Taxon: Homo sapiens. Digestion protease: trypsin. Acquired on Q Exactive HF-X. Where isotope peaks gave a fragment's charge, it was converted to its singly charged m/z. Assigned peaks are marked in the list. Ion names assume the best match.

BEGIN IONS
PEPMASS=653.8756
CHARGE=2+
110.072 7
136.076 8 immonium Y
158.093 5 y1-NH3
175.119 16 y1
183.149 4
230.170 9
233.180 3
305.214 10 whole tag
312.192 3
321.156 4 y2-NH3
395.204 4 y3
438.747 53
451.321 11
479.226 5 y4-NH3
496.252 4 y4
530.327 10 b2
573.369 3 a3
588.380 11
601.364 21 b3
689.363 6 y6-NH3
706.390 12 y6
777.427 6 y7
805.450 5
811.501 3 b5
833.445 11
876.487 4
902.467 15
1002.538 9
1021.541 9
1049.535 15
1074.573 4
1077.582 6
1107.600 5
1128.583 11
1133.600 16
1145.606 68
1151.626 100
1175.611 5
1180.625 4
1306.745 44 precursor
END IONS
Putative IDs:
- (+304.21)-PQAPITGYR, probability 99%
Elemental formula: C53[13C]7H96N14[15N]2O16 | Calculated monoisotopic mass: 1305.7366 Da | Precursor error: +0.1 ppm | Backbone bonds with an ion: 5 of 8